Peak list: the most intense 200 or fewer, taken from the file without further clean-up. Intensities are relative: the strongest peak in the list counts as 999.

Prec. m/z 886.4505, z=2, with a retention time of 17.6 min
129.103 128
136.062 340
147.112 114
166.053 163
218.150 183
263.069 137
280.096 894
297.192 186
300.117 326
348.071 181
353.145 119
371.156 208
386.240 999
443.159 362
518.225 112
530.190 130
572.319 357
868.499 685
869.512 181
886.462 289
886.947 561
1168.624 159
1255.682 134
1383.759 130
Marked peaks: 147.112 = y1; 218.150 = y2; 386.240 = y4; 572.319 = y5; 868.499 = y8; 1168.624 = y11; 1255.682 = y12; 1383.759 = y13; 129.103 = y1-H2O; 300.117 = b3-H2O; 371.156 = b4-H2O; 297.192 = internal PAK
Candidate: ESTAQSTAQPAKWPAAK
Match probability: 99%
Calculated monoisotopic mass: 1770.8901 Da; Explained intensity: 51%; Cleavages seen: 8 of 16; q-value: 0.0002; Precursor neutral mass: 1770.886 Da; Cleavage: one end was not made by the enzyme; Residues the ladder does not order: E1-A4, T7-Q9, P10-K12, P14-A15

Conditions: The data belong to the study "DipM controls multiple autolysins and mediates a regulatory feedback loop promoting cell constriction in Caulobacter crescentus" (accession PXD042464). This one is from Caulobacter vibrioides. Recorded for this sample: strain: NA1000 derivative; material: cells; extract: anti-FLAG co-immunoprecipitation after formaldehyde crosslinking. The peptides result from digestion with trypsin. The fragmentation method was HCD, and the measurements were made on Q Exactive Plus.